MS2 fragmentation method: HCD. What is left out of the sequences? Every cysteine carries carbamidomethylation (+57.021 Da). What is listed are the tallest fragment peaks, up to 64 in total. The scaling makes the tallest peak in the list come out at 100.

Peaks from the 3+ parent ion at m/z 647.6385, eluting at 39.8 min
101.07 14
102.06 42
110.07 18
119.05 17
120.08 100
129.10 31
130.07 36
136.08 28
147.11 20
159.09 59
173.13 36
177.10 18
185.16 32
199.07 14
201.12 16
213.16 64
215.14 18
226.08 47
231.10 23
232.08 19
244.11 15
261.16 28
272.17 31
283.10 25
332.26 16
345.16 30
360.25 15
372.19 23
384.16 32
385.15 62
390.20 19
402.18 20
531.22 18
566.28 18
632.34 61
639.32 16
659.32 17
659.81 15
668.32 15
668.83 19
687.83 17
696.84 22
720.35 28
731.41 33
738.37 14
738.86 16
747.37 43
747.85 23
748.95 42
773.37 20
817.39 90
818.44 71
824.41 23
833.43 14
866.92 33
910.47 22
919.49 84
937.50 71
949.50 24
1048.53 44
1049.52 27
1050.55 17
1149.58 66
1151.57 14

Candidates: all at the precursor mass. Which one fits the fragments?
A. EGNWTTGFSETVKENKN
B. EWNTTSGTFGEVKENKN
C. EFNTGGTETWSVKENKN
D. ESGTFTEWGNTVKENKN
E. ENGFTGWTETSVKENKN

E, sequence ENGFTGWTETSVKENKN. b and y ions with a match: 4 for A, 4 for B, 6 for C, 3 for D and 9 for E.

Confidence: firm
Marked peaks:
- y2, 261.16
- y5, 632.34
- y6, 731.41
- y7, 818.44
- y8, 919.49
- y9, 1048.53
- y10, 1149.58
- y12(2+), 696.84
- y13(2+), 747.37
- y4-NH3(2+), 244.11
- y10-H2O(2+), 566.28
- y12-H2O(2+), 687.83
- y13-H2O(2+), 738.37
- y13-NH3(2+), 738.86
- b2-H2O, 226.08
- b3-H2O, 283.10
- b5-H2O, 531.22
- a1, 102.06
- TE internal, 231.10
- TGW internal, 345.16
- KEN internal, 372.19
- F immonium, 120.08
- W immonium, 159.09